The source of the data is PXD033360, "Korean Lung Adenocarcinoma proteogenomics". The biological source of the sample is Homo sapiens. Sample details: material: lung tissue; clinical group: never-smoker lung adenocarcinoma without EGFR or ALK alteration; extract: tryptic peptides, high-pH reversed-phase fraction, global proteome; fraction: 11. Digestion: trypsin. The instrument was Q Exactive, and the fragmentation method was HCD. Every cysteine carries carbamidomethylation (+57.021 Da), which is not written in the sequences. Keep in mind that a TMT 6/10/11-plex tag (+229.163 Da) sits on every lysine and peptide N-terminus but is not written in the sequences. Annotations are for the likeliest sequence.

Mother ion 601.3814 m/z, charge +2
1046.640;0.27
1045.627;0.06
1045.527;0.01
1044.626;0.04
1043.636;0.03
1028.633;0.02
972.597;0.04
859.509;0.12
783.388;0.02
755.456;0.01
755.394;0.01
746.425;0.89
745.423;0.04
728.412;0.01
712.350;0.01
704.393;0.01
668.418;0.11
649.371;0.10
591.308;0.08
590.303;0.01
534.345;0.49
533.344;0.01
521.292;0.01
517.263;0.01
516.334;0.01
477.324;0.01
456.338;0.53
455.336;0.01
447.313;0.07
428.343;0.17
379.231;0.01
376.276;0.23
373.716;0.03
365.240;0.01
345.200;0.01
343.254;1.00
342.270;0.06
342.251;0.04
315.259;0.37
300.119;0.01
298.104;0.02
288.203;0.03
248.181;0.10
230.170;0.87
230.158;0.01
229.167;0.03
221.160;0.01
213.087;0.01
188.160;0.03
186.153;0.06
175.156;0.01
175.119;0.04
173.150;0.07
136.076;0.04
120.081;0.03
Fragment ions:
343.254: b1
746.425: y5
230.170: intact tag
456.338: b2
534.345: y3
315.259: a1
376.276: y1
428.343: a2
859.509: y6
668.418: b4
649.371: y4
447.313: y2
373.716: y5++
213.087: int(PD)
728.412: y5-H2O
516.334: y3-H2O
755.456: b5
300.119: int(PDS)
Suggested sequence: LIPDSAK
Confidence: very high
Other contenders: none
Modifications: only the fixed ones
Molecular formula: C49[13C]8H98N10[15N]2O15
Calculated monoisotopic mass: 1200.7484 Da
Bond coverage: 6 of 6
Termini: one end was not made by the enzyme
Stretches of unproven order: none